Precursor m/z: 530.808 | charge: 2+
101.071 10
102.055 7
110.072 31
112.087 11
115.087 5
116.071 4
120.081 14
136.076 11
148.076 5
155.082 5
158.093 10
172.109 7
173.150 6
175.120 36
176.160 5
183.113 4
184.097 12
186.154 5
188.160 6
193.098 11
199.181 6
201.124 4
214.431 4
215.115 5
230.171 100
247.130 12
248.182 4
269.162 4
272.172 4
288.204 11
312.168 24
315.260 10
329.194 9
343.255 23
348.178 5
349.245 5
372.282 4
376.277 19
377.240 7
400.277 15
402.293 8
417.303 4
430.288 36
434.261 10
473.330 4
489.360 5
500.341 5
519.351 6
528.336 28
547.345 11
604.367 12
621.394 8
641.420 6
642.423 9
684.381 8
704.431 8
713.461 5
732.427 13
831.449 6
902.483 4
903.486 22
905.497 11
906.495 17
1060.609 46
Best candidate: (+229.16)-FGLGQPGR
Probability: 0.98
Modified residues: a TMT 6/10/11-plex tag on the N-terminus | Molecular formula: C45[13C]4H78N13[15N]O12 | Calculated mass: 1059.6028 Da | Backbone bonds with an ion: 6 of 7 | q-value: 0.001 | Source protein: CLIP-associating protein 1 (CLASP1, Q7Z460) | Residues: 776-783 | Measured neutral mass: 1059.601 Da | Order not shown by the fragments: P6-G7
Interpreted peaks: [(230.171, "tag ion"), (1060.609, "precursor"), (175.120, "y1"), (312.168, "y3-NH3"), (120.081, "immonium F"), (732.427, "b5"), (604.367, "b4"), (112.087, "immonium R-NH3"), (547.345, "b3"), (158.093, "y1-NH3"), (101.071, "immonium Q"), (434.261, "b2"), (329.194, "y3"), (684.381, "y7"), (704.431, "a5"), (377.240, "b1"), (519.351, "a3"), (215.115, "y2-NH3"), (349.245, "a1")]

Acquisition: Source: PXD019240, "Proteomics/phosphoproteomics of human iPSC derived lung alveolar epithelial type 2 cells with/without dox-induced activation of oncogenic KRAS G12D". The sample originates from Homo sapiens. The sample: strain: iPSC line with NKX2-1 GFP and SFTPC tdTomato reporters; material: iPSC-derived alveolar epithelial type 2 cells; genotype: doxycycline-inducible KRAS G12D in AAVS1; extract: whole proteome; tmt mix: doxycycline vs vehicle. The peptides result from digestion with trypsin. Note that the instrument was Q Exactive HF-X. Fragments with a clear isotope pattern were recalculated as singly charged ions.